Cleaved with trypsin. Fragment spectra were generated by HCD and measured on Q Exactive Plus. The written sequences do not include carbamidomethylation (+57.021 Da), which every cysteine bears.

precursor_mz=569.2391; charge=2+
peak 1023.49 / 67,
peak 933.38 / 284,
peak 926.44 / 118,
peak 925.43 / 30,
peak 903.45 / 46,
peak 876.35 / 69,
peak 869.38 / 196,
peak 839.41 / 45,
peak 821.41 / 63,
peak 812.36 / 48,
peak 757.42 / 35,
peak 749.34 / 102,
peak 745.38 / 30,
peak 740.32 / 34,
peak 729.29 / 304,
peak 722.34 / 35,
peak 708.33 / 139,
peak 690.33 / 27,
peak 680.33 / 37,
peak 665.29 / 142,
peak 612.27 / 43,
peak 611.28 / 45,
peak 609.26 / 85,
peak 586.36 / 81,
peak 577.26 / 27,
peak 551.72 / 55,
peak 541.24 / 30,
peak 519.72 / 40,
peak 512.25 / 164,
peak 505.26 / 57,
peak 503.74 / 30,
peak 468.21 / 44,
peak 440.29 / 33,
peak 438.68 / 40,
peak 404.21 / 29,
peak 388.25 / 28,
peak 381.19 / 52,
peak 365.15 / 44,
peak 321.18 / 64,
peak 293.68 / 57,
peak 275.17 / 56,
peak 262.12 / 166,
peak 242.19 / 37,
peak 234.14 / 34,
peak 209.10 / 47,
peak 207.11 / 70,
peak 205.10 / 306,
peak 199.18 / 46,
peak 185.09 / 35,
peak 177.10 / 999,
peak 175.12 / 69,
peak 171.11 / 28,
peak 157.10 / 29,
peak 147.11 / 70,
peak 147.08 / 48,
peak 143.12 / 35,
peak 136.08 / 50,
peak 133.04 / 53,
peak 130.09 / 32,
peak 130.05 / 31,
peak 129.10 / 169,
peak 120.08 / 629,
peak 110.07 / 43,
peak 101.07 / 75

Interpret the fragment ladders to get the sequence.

With a charge of 2+, the precursor at m/z 569.2391 amounts to 1136.464 Da as a neutral molecule.

y series, C-terminal end first, starting from the mass of water plus a proton (19.018):
y1 147.11: +128.09 = K
y2 234.14: +87.03 = S
y3 321.18: +87.04 = S
y4 468.21: +147.03 = M(+15.99)
y6 729.29: +261.08 = a gap that may be C(+57.02) + T, or M(+15.99) + N (this step gives no order)
y7 876.35: +147.06 = F
y8 933.38: +57.03 = G
Final y -> MH+: 204.09 = a gap that may be F + G (this step gives no order)

Reading the b ions from the N-terminus, with a proton (1.007) as the start:
b2 205.10: +204.09 = a gap that may be F + G (this step gives no order)
b3 262.12: +57.02 = G

The steps fix {204.09}GF{261.08}M[Oxidation]SSK, where a mass stands for residues that they leave open.

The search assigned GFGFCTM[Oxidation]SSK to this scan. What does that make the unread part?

The gap of 204.09 is GF, calculated 204.090.
The gap of 261.08 is C[Carbamidomethyl]T, calculated 261.078.
Its calculated mass is 1136.463 Da, and the precursor gives 1136.464.

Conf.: very high
Assigned peaks: {"Imm-F": 120.08, "y1-H2O": 129.10, "y1-NH3": 130.09, "Imm-C(cam)": 133.04, "y1": 147.11, "a2": 177.10, "b2": 205.10, "y2": 234.14, "b3": 262.12, "y3": 321.18, "y4-CH4SO": 404.21, "y7++": 438.68, "y4": 468.21, "y5-CH4SO": 505.26, "y6-CH4SO": 665.29, "y6": 729.29, "y7-CH4SO": 812.36, "y8-CH4SO": 869.38, "y7": 876.35, "y8": 933.38}